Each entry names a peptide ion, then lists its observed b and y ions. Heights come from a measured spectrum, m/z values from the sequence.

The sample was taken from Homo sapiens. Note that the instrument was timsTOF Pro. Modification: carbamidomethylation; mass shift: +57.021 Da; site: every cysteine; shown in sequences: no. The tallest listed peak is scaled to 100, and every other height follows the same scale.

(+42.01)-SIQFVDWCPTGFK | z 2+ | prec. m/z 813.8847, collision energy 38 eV
549.303, int 100 y5
243.134, int 86 b2
617.329, int 63 b5
709.334, int 60 y6
1010.440, int 53 y8
518.261, int 53 b4
371.193, int 49 b3
1109.508, int 40 y9
351.203, int 39 y3
895.413, int 37 y7
1256.577, int 27 y10
1078.466, int 15 b8
294.181, int 14 y2
452.250, int 13 y4
732.356, int 11 b6
918.436, int 4 b7

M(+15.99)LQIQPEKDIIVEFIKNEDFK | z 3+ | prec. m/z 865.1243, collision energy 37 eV
389.185, int 100 b3
261.127, int 57 b2
663.360, int 49 b11++
294.181, int 41 y2
630.328, int 41 b5
691.372, int 40 y11++
652.294, int 33 y5
893.473, int 33 y7
520.774, int 32 y8++
606.818, int 32 b10++
1103.094, int 31 y18++
1046.552, int 30 y17++
1167.123, int 30 y19++
747.914, int 28 y12++
777.416, int 28 b13++
538.251, int 27 y4
712.895, int 27 b12++
982.522, int 27 y16++
850.950, int 25 b14++
390.698, int 25 y6++
1381.736, int 25 y11
780.389, int 24 y6
550.276, int 24 b9++
585.295, int 23 y9++
1028.561, int 21 b17++
1169.584, int 20 y9
1224.130, int 18 b20++
1268.652, int 17 y10
1150.596, int 16 b19++
1325.713, int 15 b11
856.423, int 14 b7
1553.824, int 14 b13
869.475, int 13 y14++
634.830, int 12 y10++
1040.541, int 11 y8
1099.545, int 10 b9
933.996, int 10 y15++
502.269, int 5 b4
1212.629, int 4 b10

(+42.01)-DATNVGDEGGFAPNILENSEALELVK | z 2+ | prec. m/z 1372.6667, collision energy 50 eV
888.504, int 100 y8
444.173, int 91 b4
600.262, int 91 b6
1176.480, int 83 b12
1105.443, int 77 b11
1131.589, int 71 y10
359.265, int 69 y3
488.308, int 69 y4
229.082, int 66 b2
601.392, int 64 y5
715.289, int 64 b7
844.332, int 64 b8
543.241, int 61 b5
1568.853, int 57 y14
958.375, int 54 b10
1244.673, int 44 y11
801.472, int 39 y7
1500.660, int 37 b15
1002.547, int 36 y9
672.429, int 30 y6
901.353, int 16 b9

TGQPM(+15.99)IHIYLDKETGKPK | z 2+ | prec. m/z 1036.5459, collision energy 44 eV
781.366, int 100 b7
659.372, int 78 y6
1285.625, int 77 b11
1015.578, int 72 y9
787.467, int 51 y7
644.307, int 40 b6
1428.785, int 38 y12
1178.642, int 31 y10